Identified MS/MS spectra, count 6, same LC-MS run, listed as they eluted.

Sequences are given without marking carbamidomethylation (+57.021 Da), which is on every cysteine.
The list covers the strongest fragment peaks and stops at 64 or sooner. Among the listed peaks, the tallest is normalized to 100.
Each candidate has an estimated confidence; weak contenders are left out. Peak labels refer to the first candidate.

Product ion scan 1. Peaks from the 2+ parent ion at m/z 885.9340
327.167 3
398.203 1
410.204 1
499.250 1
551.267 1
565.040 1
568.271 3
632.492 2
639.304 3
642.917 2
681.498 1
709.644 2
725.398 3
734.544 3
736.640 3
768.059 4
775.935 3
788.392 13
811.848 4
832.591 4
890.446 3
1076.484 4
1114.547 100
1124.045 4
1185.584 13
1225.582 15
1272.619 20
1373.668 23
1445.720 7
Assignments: 788.392: y8, 1114.547: y11 +PQT, 1185.584: y12 +A, 1272.619: y13 +S, 1373.668: y14 +T, 327.167: b4, 398.203: b5 +A, 499.250: b6 +T, 568.271: b7-H2O, 639.304: b8-H2O
Candidate: APSAATSAPQTPAGSTEAR (fairly high, 90%)
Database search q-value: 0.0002
Residues whose order the peaks leave open: A1-A4, P9-T11, P12-R19

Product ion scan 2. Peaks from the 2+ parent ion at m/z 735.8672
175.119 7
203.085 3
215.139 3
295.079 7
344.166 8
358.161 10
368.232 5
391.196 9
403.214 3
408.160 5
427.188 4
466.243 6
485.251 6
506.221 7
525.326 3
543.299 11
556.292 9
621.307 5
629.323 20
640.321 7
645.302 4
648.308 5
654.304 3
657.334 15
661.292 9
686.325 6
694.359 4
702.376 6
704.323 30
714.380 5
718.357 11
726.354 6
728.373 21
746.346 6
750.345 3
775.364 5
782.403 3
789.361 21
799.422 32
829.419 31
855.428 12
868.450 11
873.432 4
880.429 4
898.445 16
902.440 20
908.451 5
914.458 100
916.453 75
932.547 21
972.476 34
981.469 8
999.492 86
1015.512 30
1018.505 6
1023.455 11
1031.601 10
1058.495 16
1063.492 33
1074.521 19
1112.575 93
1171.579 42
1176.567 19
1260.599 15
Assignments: 175.119: y1 +R, 403.214: y3 +PM, 661.292: y5 +EE, 789.361: y6 +Q, 902.440: y7 +L, 1074.521: y9 +TA, 1171.579: y10 +P
Candidate: IADPTALQEEPMR (fairly high, 90%)
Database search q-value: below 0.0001
Residues whose order the peaks leave open: I1-D3, T5-A6, P11-M12

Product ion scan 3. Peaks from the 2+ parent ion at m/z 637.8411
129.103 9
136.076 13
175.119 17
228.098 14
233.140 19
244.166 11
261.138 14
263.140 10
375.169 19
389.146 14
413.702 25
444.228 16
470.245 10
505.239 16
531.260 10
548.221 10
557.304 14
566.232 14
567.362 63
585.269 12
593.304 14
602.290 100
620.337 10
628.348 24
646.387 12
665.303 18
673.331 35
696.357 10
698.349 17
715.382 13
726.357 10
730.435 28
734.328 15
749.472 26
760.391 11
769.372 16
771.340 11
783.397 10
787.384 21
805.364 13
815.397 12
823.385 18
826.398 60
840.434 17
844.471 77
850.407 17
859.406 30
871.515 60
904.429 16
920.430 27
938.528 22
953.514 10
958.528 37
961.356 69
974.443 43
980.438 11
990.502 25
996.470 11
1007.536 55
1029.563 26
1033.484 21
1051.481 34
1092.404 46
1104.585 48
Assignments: 244.166: y2 +PK, 646.387: y6, 958.528: y9 +SPQ, 1029.563: y10 +A, 129.103: y1-H2O, 228.098: b3-H2O
Candidate: SSAASPQFALAPK (fairly high, 90%)
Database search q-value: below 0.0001
Residues whose order the peaks leave open: S1-A3, S5-Q7, F8-A11, P12-K13

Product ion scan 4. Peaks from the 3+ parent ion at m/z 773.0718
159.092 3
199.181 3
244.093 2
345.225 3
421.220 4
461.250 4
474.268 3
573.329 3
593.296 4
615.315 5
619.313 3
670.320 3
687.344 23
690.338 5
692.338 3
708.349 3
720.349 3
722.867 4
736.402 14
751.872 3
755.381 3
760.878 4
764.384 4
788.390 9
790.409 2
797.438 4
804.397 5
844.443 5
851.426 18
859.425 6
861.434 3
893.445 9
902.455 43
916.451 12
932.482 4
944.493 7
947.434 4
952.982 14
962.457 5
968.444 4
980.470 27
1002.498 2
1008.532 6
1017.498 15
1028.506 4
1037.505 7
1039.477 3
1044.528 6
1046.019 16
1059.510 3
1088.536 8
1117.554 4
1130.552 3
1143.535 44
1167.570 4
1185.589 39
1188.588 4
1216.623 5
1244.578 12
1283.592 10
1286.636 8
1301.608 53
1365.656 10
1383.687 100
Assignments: 461.250: y4, 687.344: y6 +PE, 788.390: y7 +T, 859.425: y8 +A, 916.451: y9 +G, 1017.498: y10 +T, 1088.536: y11 +A, 1185.589: y12 +P, 593.296: y12++, 1286.636: y13 +T, 1383.687: y14 +P, 760.878: y15++ +H, 804.397: y16++ +S, 902.455: y18++ +PV, 952.982: y19++ +T, 1046.019: y20++ +W, 670.320: y6-NH3, 1167.570: y12-H2O, 751.872: y15-H2O++, 893.445: y18-H2O++, 1037.505: y20-NH3++, 199.181: a2, 421.220: internal PVSH, 159.092: imm W
Candidate: LLWTPVSHPTPATGATPETGQR (high, 99%)
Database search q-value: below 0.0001
Residues whose order the peaks leave open: P5-V6, P17-E18, T19-R22
Probable second peptide in the scan: DQGTYEDYVEGLR, 2+, precursor 772.85. Ions: 244.093: b2, 345.225: y3, 474.268: y4, 736.402: y6, 851.426: y7, 980.470: y8, 1143.535: y9, 1244.578: y10, 1301.608: y11

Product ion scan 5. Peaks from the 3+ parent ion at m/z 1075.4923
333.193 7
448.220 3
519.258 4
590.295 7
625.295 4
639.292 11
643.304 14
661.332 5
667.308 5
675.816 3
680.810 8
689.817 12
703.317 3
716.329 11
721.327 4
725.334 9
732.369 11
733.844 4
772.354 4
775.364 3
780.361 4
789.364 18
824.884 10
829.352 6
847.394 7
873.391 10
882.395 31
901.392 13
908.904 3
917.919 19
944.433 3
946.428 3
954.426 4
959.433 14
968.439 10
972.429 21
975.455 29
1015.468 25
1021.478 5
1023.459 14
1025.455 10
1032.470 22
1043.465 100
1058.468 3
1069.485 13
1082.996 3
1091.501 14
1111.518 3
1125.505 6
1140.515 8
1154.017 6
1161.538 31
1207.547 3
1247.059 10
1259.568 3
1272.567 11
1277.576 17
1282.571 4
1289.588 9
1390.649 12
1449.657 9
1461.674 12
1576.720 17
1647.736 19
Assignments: 333.193: y2 +WK, 448.220: y3 +D, 519.258: y4 +A, 590.295: y5 +A, 661.332: y6 +A, 732.369: y7 +A, 847.394: y8 +D, 975.455: y10 +GA, 1161.538: y11 +W, 1289.588: y12 +Q, 1390.649: y13 +T, 1461.674: y14 +A, 1576.720: y15 +D, 1647.736: y16 +A, 1091.501: y21++, 643.304: b5, 772.354: b6 +E, 901.392: b7 +E, 972.429: b8 +A, 1043.465: b9 +A, 1140.515: b10 +P, 1277.576: b11 +H, 639.292: b11++, 689.817: b12++ +T, 1449.657: b13 +A, 725.334: b13++, 789.364: b14++ +Q, 824.884: b15++ +A, 882.395: b16++ +D, 917.919: b17++ +A, 968.439: b18++ +T, 1032.470: b19++ +Q, 1125.505: b20++ +W, 1154.017: b21++ +G, 1247.059: b23++ +AD, 1282.571: b24++ +A, 1272.567: y12-NH3, 1082.996: y21-NH3++, 625.295: b5-H2O, 954.426: b8-H2O, 1025.455: b9-H2O, 1259.568: b11-H2O, 680.810: b12-H2O++, 716.329: b13-H2O++, 780.361: b14-H2O++, 873.391: b16-H2O++, 908.904: b17-H2O++, 959.433: b18-H2O++, 1023.459: b19-H2O++, 944.433: a8, 1015.468: a9, 1069.485: precursor-H2O+++
Candidate: ERLEDEEAAPHTAQADATQWGADAAAADWK (high, 99%)
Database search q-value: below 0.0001
Residues whose order the peaks leave open: E1-D5, W29-K30

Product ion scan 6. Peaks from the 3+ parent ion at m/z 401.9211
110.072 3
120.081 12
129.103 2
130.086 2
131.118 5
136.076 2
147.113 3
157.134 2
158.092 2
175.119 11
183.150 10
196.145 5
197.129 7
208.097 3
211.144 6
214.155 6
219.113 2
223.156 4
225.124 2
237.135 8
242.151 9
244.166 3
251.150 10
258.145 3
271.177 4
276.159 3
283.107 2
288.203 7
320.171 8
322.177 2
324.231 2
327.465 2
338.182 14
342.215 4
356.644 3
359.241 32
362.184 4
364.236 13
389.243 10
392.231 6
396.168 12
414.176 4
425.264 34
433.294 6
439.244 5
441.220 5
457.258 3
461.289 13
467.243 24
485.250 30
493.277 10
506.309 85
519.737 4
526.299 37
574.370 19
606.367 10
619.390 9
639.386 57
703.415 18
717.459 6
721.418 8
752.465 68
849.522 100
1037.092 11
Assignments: 147.113: y1 +K, 276.159: y2 +E, 389.243: y3 +L, 526.299: y4 +H, 639.386: y5 +I, 752.465: y6 +L, 849.522: y7 +P, 425.264: y7++, 242.151: b2 +LQ, 129.103: y1-H2O, 130.086: y1-NH3, 258.145: y2-H2O, 225.124: b2-NH3, 214.155: a2, 183.150: internal LP-CO, 211.144: internal LP, 223.156: internal IH-CO, 251.150: internal IH, 324.231: internal LPL, 364.236: internal LIH, 461.289: internal PLIH, 493.277: internal IHLE, 574.370: internal PLIHL, 703.415: internal PLIHLE, 110.072: imm H
Candidate: LQLPLIHLEK (high, 99%)
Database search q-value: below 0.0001
Residues whose order the peaks leave open: L1-Q2

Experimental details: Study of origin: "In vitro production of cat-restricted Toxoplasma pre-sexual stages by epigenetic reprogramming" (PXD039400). Organisms in this study: Homo sapiens and Toxoplasma gondii RH. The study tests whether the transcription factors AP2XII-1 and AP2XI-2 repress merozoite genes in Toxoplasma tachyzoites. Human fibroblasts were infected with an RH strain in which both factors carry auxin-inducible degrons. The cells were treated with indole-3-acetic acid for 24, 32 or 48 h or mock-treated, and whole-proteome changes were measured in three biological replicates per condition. Recorded for this sample: strain: RH AP2XII-1 mAID / AP2XI-2 mAID; material: infected human foreskin fibroblast cells; genotype: AP2XII-1 and AP2XI-2 conditional double knockdown (auxin-inducible degron); treatment: indole-3-acetic acid (AP2 depletion); time: 48 h; medium: DMEM with 10% fetal bovine serum. The protease used was trypsin. The instrument was Q Exactive HF.